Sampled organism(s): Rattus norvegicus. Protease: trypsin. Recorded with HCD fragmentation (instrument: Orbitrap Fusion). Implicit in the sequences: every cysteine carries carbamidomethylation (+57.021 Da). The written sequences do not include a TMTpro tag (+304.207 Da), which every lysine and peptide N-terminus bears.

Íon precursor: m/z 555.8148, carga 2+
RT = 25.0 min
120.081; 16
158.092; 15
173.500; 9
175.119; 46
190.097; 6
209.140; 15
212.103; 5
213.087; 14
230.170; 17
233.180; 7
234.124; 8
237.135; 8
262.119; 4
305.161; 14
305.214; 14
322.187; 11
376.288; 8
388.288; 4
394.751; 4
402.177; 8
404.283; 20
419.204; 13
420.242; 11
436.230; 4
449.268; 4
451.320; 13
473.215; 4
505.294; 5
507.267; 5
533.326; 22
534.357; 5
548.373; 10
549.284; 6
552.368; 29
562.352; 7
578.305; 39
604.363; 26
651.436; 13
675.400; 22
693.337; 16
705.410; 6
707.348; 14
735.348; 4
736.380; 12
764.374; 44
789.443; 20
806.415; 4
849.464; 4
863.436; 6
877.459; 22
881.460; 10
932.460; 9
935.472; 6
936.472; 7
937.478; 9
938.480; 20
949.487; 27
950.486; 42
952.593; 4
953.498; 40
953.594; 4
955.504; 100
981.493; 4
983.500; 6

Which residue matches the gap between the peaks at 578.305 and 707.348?
That is a gap of 129.043, so it matches glutamate (E) (residue mass 129.043).

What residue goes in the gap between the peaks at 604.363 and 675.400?
A gap of 71.037 fits alanine (A), residue mass 71.037.

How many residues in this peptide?
7 amino acid residues.

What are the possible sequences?
- VEAANFR (prob. 0.99)

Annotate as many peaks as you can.
175.119: y1
322.187: y2
436.230: y3
507.267: y4
578.305: y5
707.348: y6
404.283: b1
533.326: b2
604.363: b3
675.400: b4
789.443: b5
158.092: y1-NH3
305.161: y2-NH3
419.204: y3-NH3
376.288: a1
120.081: imm F
305.214: cleaved tag